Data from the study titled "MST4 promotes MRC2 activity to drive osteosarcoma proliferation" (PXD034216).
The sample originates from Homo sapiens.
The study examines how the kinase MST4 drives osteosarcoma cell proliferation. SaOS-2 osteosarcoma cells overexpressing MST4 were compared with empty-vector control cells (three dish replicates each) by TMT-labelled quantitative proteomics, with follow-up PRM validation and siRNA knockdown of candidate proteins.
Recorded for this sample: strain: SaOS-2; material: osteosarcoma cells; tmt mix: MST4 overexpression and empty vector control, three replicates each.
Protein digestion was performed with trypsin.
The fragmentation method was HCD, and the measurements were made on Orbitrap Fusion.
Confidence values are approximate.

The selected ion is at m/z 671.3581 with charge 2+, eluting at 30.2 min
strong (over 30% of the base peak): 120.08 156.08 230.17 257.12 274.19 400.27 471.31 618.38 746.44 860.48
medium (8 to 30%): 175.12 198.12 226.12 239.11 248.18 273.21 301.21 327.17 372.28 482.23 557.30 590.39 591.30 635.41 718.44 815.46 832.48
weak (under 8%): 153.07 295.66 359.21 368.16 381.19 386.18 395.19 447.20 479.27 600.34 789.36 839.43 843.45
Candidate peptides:
1. [+229.1629]-AVAFQNPQTH - firm
Modifications: a TMT 6/10/11-plex tag on the N-terminus
Elemental formula: C57[13C]4H93N16[15N]O17
Calculated monoisotopic mass: 1340.7040 Da
Error: -1.7 ppm
Bonds covered: 8 of 9
Protein match: Cytochrome b-c1 complex subunit 2, mitochondrial (UQCRC2, P22695)
Location: 163-172
Measured neutral mass: 1340.702 Da
Cleavage: one end was not made by the enzyme
Order not shown by the fragments: P7-Q8
What each peak is:
  156.08 y1
  257.12 y2
  482.23 y4
  301.21 b1
  400.27 b2
  471.31 b3
  618.38 b4
  746.44 b5
  860.48 b6
  239.11 y2-H2O
  368.16 y3-NH3
  843.45 b6-NH3
  273.21 a1
  372.28 a2
  718.44 a5
  832.48 a6
  198.12 int. PQ-CO
  226.12 int. PQ
  327.17 int. PQT
  120.08 imm F
  230.17 cleaved tag